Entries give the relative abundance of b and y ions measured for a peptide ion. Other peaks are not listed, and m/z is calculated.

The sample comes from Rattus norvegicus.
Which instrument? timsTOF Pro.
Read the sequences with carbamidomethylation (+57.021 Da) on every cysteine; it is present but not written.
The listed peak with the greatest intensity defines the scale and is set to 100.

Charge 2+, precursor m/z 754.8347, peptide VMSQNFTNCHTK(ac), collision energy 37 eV
231.116 24 b2
290.171 33 y2
318.148 25 b3
427.230 16 y3
446.207 13 b4
560.250 19 b5
587.261 66 y4
701.304 37 y5
707.318 22 b6
802.351 100 y6
808.366 20 b7
922.409 12 b8
949.420 60 y7
1063.463 42 y8
1082.439 7 b9
1191.521 7 y9
1219.498 7 b10
1278.553 4 y10
1320.546 9 b11

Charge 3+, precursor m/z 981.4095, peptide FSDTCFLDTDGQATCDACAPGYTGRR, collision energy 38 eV
235.108 93 b2
350.135 85 b3
403.717 79 y7++
439.236 92 y8++
451.182 84 b4
554.769 98 y10++
611.213 19 b5
612.283 100 y11++
758.281 51 b6
871.365 24 b7
928.394 72 y17++
978.918 47 y18++
986.392 43 b8
1036.431 79 y19++
1092.974 51 y20++
1108.532 52 y10
1166.508 54 y21++
1246.523 57 y22++
1297.047 44 y23++
1354.560 57 y24++

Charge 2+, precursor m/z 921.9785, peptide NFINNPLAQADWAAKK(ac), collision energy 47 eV
262.119 43 b2
317.218 100 y2
375.203 53 b3
388.255 63 y3
459.293 49 y4
489.246 69 b4
603.289 74 b5
645.372 60 y5
700.341 47 b6
760.399 50 y6
813.425 34 b7
831.436 53 y7
884.462 33 b8
959.495 80 y8
1012.521 36 b9
1030.532 47 y9
1083.558 23 b10
1143.616 38 y10
1198.585 18 b11
1240.668 44 y11
1354.711 50 y12
1468.754 7 y13
1581.838 73 y14

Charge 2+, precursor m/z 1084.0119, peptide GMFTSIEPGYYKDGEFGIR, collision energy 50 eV
288.203 29 y2
336.138 35 b3
345.224 60 y3
437.185 62 b4
492.293 49 y4
524.217 70 b5
621.336 17 y5
637.301 44 b6
678.357 56 y6
766.344 100 b7
793.384 83 y7
863.397 24 b8
920.418 40 b9
921.479 23 y8
1083.482 26 b10
1084.542 41 y9
1247.605 43 y10
1304.627 32 y11
1401.680 33 y12
1530.722 50 y13